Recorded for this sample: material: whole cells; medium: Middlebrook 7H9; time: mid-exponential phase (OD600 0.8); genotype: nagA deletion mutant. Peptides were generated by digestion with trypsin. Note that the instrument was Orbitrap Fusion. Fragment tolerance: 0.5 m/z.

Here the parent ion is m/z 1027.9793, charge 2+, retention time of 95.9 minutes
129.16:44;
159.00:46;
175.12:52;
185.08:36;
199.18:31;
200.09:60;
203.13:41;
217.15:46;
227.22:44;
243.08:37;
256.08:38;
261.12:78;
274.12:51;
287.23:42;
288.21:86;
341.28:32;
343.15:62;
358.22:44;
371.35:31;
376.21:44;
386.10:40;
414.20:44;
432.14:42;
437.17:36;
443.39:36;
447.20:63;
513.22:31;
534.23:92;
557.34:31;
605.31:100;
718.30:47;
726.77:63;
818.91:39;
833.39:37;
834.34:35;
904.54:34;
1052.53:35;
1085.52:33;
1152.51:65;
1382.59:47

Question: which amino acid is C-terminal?
K (lysine).

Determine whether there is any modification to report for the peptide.
No.

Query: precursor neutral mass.
Neutral mass: 2053.944 Da; formula: (m/z − 1.00728) × 2.

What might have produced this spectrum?
  SDASAQLTETFADLASADGGK: 99%

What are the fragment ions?
  129.16 y1-H2O
  175.12 a2
  185.08 b2-H2O
  203.13 b2
  243.08 y3-H2O
  256.08 b3-H2O
  261.12 y3
  274.12 b3
  343.15 b4-H2O
  376.21 y4
  414.20 b5-H2O
  432.14 b5
  447.20 y5
  534.23 y6
  605.31 y7
  718.30 y8
  833.39 y9
  904.54 y10
  1152.51 y12
  1382.59 y14

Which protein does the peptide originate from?
Thioredoxin (MSMEI_4791, I7GED5), residues 69 to 89.

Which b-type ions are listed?
b2, b3 and b5.